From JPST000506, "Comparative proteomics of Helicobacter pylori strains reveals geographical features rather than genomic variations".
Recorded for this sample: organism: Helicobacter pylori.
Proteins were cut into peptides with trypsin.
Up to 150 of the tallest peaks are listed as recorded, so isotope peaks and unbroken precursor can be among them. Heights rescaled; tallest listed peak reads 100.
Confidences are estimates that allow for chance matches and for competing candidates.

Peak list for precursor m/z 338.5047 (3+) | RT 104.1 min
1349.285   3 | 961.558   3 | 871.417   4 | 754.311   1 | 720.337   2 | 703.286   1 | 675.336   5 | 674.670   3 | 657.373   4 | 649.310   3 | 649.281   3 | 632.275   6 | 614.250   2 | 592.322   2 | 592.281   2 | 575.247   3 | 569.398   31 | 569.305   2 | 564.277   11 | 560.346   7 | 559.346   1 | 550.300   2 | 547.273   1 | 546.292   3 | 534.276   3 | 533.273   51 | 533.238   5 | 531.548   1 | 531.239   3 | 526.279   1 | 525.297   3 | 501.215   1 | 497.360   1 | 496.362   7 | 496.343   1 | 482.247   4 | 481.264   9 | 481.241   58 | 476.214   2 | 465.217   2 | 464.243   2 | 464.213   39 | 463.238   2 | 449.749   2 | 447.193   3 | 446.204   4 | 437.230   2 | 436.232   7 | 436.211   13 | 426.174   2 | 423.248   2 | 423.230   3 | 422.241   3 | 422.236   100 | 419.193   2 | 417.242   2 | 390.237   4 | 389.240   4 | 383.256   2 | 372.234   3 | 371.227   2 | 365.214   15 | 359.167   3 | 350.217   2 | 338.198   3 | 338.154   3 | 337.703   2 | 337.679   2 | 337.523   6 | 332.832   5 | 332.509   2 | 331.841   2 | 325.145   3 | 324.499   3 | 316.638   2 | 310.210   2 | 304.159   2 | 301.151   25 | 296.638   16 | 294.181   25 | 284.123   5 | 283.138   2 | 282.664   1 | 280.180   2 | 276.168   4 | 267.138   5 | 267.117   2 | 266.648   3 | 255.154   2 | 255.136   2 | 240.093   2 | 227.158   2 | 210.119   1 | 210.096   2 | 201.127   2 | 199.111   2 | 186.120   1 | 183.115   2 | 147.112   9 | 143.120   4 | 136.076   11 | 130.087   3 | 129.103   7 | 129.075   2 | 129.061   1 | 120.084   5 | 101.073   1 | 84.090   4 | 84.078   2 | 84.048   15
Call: KGDYQGAFK
How sure: very high
Modified residues: none; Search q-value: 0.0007; Neutral mass: 1012.492 Da; Stretches of unproven order: K1-G2
Peak annotations: y1-H2O 129.10, y1-NH3 130.09, imm(Y) 136.08, y1 147.11, y3++ 183.12, b2 186.12, y5-NH3++ 267.14, y2-H2O 276.17, b3-H2O 283.14, b3-NH3 284.12, y2 294.18, b5++ 296.64, b3 301.15, b6-NH3++ 316.64, b6++ 325.15, prec-H2O+++ 332.51, prec-NH3+++ 332.83, y3 365.21, y4 422.24, b4-H2O 446.20, b4-NH3 447.19, b4 464.21, b4 13C 465.22, y5-NH3 533.27, y5-NH3 13C 534.28, y5 550.30, a5 564.28, b5-NH3 575.25, b5 592.28, b6-NH3 632.28, b6 649.28, b7 720.34